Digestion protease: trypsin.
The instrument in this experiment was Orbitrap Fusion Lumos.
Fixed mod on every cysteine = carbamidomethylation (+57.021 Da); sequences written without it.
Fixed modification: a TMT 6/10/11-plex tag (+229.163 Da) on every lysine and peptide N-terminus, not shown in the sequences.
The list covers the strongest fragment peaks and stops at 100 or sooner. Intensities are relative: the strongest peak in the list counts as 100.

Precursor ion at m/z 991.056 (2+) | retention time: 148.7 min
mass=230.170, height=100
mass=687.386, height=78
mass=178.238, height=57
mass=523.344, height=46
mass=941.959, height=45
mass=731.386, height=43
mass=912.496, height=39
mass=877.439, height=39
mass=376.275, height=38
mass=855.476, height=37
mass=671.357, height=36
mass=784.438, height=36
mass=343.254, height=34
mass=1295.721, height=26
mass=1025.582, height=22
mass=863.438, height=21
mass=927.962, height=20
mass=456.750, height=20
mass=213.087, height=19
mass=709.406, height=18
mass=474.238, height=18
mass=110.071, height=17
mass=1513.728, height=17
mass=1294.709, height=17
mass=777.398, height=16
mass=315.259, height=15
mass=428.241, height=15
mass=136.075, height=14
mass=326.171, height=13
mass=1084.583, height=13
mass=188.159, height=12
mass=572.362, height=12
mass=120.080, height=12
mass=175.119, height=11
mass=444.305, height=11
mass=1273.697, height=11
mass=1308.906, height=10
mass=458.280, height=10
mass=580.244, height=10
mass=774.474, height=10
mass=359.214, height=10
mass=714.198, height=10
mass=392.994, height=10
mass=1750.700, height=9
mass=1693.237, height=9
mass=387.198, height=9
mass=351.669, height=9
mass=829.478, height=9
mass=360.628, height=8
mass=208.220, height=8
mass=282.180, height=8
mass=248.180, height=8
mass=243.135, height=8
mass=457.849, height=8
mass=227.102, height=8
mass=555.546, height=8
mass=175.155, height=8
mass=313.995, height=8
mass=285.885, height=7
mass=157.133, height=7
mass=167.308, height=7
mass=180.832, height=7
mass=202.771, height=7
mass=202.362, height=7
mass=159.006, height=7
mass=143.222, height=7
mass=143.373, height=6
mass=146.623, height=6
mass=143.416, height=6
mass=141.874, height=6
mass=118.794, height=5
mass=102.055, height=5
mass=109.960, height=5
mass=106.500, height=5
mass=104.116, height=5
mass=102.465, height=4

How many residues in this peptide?
Length: 14 residues.

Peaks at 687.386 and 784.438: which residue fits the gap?
The gap comes to 97.052. The residue that fits is proline (P), residue mass 97.053.

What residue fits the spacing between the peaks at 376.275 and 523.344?
It works out to 147.069, which fits phenylalanine (F) (residue mass 147.068).

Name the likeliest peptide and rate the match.
LTGADPIFIDADFK [very high]

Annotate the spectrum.
mz,ion
120.08,imm F
230.17,intact tag
315.26,a1
326.17,int(DPI)
343.25,b1
376.28,y1
444.31,b2
523.34,y2
572.36,b4
687.39,b5
709.41,y4
784.44,b6
1084.58,y7
1294.71,y9

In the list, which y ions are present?
y1, y2, y4, y7 and y9.